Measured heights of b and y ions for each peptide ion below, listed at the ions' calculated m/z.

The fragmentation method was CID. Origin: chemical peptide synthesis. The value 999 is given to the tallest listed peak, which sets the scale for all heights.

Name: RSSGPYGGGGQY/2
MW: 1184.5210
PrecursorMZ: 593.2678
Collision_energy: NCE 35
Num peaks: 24
182.0812 70 y1+
244.1404 40 b2+
310.1397 60 y2+
331.1725 40 b3+
367.1612 70 y3+
381.6801 20 b8++
388.1939 60 b4+
410.1908 50 b9++
424.1827 50 y4+
438.7016 130 b10++
481.2041 90 y5+
485.2467 100 b5+
502.7309 999 b11++
538.2256 320 y6+
648.3100 490 b6+
701.2889 20 y7+
705.3315 190 b7+
762.3529 210 b8+
798.3417 240 y8+
819.3744 180 b9+
855.3632 40 y9+
876.3959 130 b10+
942.3952 40 y10+
1004.4544 210 b11+

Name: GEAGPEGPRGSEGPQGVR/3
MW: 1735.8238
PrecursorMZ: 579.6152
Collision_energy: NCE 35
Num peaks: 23
187.0713 70 b2+
258.1085 40 b3+
278.6637 20 y5++
307.1745 20 y6++
315.1299 40 b4+
331.2088 20 y3+
498.2307 30 b11++
541.2253 40 b6+
556.3202 30 y5+
562.7520 50 b12++
570.2994 180 y11++
591.2627 20 b13++
598.2467 10 b7+
598.8102 110 y12++
613.3416 40 y6+
663.3315 20 y13++
703.8184 10 b15++
711.8578 549 y14++
732.3291 60 b16++
740.3686 629 y15++
742.3842 20 y7+
775.8871 999 y16++
781.8633 10 b17++

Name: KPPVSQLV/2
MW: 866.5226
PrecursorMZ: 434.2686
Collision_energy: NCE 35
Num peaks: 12
226.1550 90 b2+
231.1703 210 y2+
319.1870 80 b6++
359.2289 40 y3+
375.7291 989 b7++
422.2762 200 b4+
446.2609 90 y4+
509.3082 70 b5+
637.3668 519 b6+
642.3821 110 y6+
739.4349 10 y7+
750.4509 999 b7+

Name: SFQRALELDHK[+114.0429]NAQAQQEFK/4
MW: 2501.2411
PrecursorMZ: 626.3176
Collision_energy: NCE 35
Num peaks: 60
235.1077 50 b2+
260.1373 10 b4++
276.1448 50 y4++
294.1812 270 y2+
295.6559 50 b5++
340.1741 30 y5++
352.1979 50 b6++
363.1663 10 b3+
375.6927 30 y6++
416.7192 90 b7++
423.2238 70 y3+
439.7220 40 y7++
473.2613 70 b8++
475.2405 80 y8++
480.5845 40 b11+++
481.5760 130 y11+++
518.5988 40 b12+++
519.2674 80 b4+
519.9183 50 y12+++
530.7747 90 b9++
532.2620 20 y9++
542.2778 290 b13+++
551.2824 270 y4+
557.6130 140 y13+++
584.9641 160 b14+++
590.3045 110 b5+
599.3042 150 b10++
600.6272 100 y14+++
608.6431 400 b15+++
651.3293 50 b16+++
653.3309 50 y10++
662.0009 180 y16+++
679.3409 390 y5+
694.0155 130 b17+++
703.3886 140 b6+
714.0347 100 y17+++
720.3731 90 b11++
721.8604 100 y11++
737.0297 569 b18+++
750.3781 999 y6+
756.7208 729 y18+++
777.3946 190 b12++
779.3738 180 y12++
786.0525 160 b19+++
805.7437 50 y19+++
812.9131 150 b13++
832.4312 250 b7+
835.9159 160 y13++
876.9424 290 b14++
878.4366 210 y7+
900.4372 100 y14++
912.4610 120 b15++
945.5153 40 b8+
949.4738 40 y8+
956.9792 20 y15++
976.4903 70 b16++
992.4978 10 y16++
1040.5195 20 b17++
1060.5422 100 b9+
1063.5167 20 y9+

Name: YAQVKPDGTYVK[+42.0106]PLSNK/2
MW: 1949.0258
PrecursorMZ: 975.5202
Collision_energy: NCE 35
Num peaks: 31
348.1878 20 y3+
363.1663 90 b3+
430.2191 20 b8++
462.2347 90 b4+
558.3246 260 y5+
590.3297 20 b5+
680.8590 10 y12++
687.3824 20 b6+
696.8615 30 b12++
728.4301 130 y6+
744.9065 50 y13++
745.3879 40 b13++
794.4407 50 y14++
802.4094 150 b7+
827.4985 20 y7+
858.4700 40 y15++
859.4308 20 b8+
893.9885 20 y16++
960.4785 50 b9+
990.5618 20 y8+
1091.6095 20 y9+
1123.5419 20 b10+
1148.6310 180 y10+
1222.6102 60 b11+
1263.6580 80 y11+
1360.7107 999 y12+
1392.7158 370 b12+
1488.8057 100 y13+
1489.7686 30 b13+
1602.8527 30 b14+
1786.9697 10 y16+